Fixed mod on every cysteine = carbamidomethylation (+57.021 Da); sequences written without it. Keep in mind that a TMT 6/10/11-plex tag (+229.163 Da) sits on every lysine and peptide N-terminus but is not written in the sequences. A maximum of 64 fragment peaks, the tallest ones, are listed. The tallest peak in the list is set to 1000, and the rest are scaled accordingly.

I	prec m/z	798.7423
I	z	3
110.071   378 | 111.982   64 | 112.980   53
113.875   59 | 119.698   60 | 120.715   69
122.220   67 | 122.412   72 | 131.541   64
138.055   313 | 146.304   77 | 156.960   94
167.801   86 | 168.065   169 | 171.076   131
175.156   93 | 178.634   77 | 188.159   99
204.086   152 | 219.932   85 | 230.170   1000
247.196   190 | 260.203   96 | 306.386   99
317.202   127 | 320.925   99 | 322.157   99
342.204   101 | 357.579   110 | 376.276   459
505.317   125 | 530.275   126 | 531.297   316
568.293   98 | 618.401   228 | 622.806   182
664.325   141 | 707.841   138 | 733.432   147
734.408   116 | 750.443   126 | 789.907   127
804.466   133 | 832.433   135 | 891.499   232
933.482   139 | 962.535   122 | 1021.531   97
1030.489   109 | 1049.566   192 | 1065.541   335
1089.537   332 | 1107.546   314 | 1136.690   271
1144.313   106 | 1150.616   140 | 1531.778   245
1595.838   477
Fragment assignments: {"immonium H": 110.071, "intact tag": 230.170, "y1": 376.276, "y2": 505.317, "y3": 618.401, "b10++": 622.806, "b11-H2O++": 664.325, "b12-H2O++": 707.841, "y4": 733.432, "y5": 804.466, "b6": 832.433, "y6": 891.499, "b7": 933.482, "y7": 962.535, "y8": 1049.566, "b9-H2O": 1089.537, "b9": 1107.546, "y9": 1150.616}
Matches:
- NTQGTTTSSHTSASADIEK | 99%
Modified residues: only the fixed ones; Molecular formula: C92[13C]8H166N26[15N]2O39; Monoisotopic mass: 2393.2076 Da; Error: -1.1 ppm; Intensity explained: 46%; Backbone bonds with an ion: 12 of 18; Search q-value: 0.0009; From protein: Microtubule-actin cross-linking factor 1, isoforms 1/2/3/4 (Macf1, Q9QXZ0); Location: 1444-1462; Precursor neutral mass: 2393.205 Da; Order taken from the database: N1-T6

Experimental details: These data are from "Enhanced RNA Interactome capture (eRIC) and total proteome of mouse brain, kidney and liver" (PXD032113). Origin (species): Mus musculus. The sample: strain: C57BL/6J; genotype: wild type. Proteins were digested with trypsin. The data come from Orbitrap Fusion Lumos.